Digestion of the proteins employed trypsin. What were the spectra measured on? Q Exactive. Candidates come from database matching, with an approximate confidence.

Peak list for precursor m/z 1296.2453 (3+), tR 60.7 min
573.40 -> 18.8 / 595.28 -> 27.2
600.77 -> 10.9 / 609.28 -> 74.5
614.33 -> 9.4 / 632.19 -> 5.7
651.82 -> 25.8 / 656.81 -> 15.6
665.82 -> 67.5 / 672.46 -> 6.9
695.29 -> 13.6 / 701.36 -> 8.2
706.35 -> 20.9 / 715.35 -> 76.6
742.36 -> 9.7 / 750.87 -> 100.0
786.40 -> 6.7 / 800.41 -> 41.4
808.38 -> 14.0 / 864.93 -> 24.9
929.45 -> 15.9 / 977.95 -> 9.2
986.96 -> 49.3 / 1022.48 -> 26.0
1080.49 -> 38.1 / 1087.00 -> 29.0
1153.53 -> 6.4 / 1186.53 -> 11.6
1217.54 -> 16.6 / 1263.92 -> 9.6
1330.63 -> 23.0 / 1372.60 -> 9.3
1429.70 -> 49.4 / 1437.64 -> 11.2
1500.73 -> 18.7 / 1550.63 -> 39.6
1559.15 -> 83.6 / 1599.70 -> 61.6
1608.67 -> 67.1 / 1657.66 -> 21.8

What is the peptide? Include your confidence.
C(cam)GSGPVHISGQHLVAVEEDAES(ph)EDEEEEDVKLLSI [probable, 95%]

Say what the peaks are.
y5 (573.40), b12-NH3 2+ (600.77), b12 2+ (609.28), b13-H2O 2+ (656.81), b13 2+ (665.82), y6 (672.46), b7 (695.29), b14-H2O 2+ (706.35), b14 2+ (715.35), b15-NH3 2+ (742.36), b15 2+ (750.87), b16 2+ (800.41), b8 (808.38), b17 2+ (864.93), b18 2+ (929.45), b19-H2O 2+ (977.95), b19 2+ (986.96), b20 2+ (1022.48), b11 (1080.49), b21 2+ (1087.00), b12 (1217.54), b13 (1330.63), b26-H3PO4 2+ (1372.60), b14 (1429.70), b15 (1500.73), b28 2+ (1550.63), b29-H3PO4 2+ (1559.15), b30-H3PO4 2+ (1608.67), b30 2+ (1657.66)

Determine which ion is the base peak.
The peak at m/z 750.87 is the ion b15 2+, which here means the first 15 residues (CGSGPVHISGQHLVA), charge 2+.